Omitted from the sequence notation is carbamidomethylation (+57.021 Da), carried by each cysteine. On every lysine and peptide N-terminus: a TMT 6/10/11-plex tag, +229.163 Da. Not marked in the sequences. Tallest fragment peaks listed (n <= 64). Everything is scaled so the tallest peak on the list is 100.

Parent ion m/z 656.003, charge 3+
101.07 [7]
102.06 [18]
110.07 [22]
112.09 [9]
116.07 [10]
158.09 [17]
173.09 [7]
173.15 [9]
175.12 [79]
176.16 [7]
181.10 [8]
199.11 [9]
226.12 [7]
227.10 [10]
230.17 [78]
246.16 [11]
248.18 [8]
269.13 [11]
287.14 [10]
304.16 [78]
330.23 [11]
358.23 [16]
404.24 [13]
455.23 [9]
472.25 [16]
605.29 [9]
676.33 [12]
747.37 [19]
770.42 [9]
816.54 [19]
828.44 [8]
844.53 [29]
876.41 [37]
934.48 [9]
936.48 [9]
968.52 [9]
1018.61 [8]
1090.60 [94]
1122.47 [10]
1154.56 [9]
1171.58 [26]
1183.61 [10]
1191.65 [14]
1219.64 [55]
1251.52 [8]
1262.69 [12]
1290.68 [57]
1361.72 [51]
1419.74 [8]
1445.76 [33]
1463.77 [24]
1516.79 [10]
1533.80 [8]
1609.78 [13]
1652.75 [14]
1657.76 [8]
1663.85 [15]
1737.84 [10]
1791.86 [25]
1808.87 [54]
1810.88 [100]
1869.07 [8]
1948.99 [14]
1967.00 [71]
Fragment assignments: {"imm Q": 101.07, "imm E": 102.06, "imm R-NH3": 112.09, "y1-NH3+": 158.09, "internal-AT": 173.09, "y1+": 175.12, "intact tag": 230.17, "y2-NH3+": 287.14, "y2+": 304.16, "a1+": 330.23, "b1+": 358.23, "y5+": 605.29, "y6+": 676.33, "y7+": 747.37, "a3+": 816.54, "b3+": 844.53, "y8+": 876.41, "b5+": 1090.60, "y10+": 1122.47, "a6+": 1191.65, "b6+": 1219.64, "y11+": 1251.52, "a7+": 1262.69, "b7+": 1290.68, "b8+": 1361.72, "b10+": 1533.80}
Proposed sequence: QKEMDEAATAEER
Posterior probability: 99%
Next best: none found
Mods: only the fixed ones
Matched intensity: 54%
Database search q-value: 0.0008
From protein: Eukaryotic translation initiation factor 4 gamma 1 (EIF4G1, Q04637)
Position in protein: 865-877
Residues whose order the peaks leave open: M4-D5, T9-A10

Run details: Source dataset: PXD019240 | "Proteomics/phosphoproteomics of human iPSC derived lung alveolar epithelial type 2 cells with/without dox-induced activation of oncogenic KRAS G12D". Sample organism: Homo sapiens. Proteolysis was carried out with trypsin. MS used: Q Exactive HF-X. Processing: isotope clusters collapsed and converted to charge 1; other peaks left as measured.